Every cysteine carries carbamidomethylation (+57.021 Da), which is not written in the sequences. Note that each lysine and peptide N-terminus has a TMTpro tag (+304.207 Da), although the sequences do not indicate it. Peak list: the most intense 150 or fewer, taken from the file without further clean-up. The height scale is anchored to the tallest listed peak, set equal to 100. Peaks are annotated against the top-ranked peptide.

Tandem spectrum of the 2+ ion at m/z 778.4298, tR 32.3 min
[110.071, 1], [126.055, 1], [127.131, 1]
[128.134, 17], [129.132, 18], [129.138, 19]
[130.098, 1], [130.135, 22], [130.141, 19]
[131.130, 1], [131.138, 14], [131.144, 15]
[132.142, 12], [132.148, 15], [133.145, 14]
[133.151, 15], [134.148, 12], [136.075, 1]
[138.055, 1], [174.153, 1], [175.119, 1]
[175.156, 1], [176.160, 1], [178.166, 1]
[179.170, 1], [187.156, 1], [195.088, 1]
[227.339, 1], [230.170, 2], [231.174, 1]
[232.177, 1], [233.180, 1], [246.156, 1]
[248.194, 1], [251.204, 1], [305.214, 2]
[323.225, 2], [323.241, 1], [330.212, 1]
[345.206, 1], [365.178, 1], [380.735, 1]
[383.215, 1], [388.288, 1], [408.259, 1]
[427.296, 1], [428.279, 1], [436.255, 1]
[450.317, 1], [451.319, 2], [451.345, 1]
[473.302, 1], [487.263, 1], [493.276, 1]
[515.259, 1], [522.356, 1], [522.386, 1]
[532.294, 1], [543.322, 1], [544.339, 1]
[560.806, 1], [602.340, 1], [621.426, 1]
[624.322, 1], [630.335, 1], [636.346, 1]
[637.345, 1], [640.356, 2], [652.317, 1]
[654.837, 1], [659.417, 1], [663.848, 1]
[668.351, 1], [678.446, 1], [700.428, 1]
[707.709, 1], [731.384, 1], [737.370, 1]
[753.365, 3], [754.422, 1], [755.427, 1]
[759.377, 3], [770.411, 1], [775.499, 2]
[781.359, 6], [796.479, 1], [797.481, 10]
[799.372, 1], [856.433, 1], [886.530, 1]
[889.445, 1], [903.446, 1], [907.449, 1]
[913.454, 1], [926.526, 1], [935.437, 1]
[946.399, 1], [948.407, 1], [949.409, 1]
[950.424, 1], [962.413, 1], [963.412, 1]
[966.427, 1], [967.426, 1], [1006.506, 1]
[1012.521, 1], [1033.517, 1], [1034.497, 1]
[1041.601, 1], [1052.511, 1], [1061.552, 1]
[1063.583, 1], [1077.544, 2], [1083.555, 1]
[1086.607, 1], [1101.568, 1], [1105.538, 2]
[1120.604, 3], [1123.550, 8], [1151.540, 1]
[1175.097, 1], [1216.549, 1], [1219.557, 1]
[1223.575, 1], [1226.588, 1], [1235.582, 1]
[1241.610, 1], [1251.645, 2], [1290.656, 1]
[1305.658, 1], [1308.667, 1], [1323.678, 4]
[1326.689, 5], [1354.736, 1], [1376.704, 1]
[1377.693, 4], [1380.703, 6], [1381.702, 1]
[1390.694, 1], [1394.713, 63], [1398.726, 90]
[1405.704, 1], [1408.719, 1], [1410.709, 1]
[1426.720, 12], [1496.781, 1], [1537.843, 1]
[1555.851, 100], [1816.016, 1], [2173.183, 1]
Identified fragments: 110.071 [imm. H] | 127.131 [tag reporter] | 128.134 [tag reporter] | 129.132 [tag reporter] | 129.138 [tag reporter] | 130.135 [tag reporter] | 130.141 [tag reporter] | 131.138 [tag reporter] | 131.144 [tag reporter] | 132.142 [tag reporter] | 132.148 [tag reporter] | 133.145 [tag reporter] | 133.151 [tag reporter] | 134.148 [tag reporter] | 305.214 [intact tag] | 408.259 [a1] | 436.255 [b1] | 451.319 [y1] | 493.276 [b2] | 522.356 [y2] | 532.294 [y7²⁺] | 560.806 [y8²⁺] | 602.340 [a3] | 621.426 [y3] | 630.335 [b3] | 678.446 [y4] | 753.365 [a4] | 775.499 [y5] | 781.359 [b4] | 926.526 [y6] | 935.437 [b6] | 1006.506 [a7] | 1034.497 [b7] | 1063.583 [y7] | 1077.544 [a8] | 1105.538 [b8] | 1120.604 [y8] | 1555.851 [precursor]
Top candidate: MGHEPGVAK and a sodium ion in place of a proton (+21.982 Da), position not fixed by the fragments [40%]

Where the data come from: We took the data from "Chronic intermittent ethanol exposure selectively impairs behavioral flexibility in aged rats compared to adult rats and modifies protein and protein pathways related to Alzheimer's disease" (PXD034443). Taxonomy: Rattus norvegicus. Conditions of this sample: material: hippocampus; time: aged (70 weeks old at start); tmt mix: ethanol gavage and water gavage rats; fraction: 3. Digestion of the proteins employed trypsin. Note that the instrument was Q Exactive HF.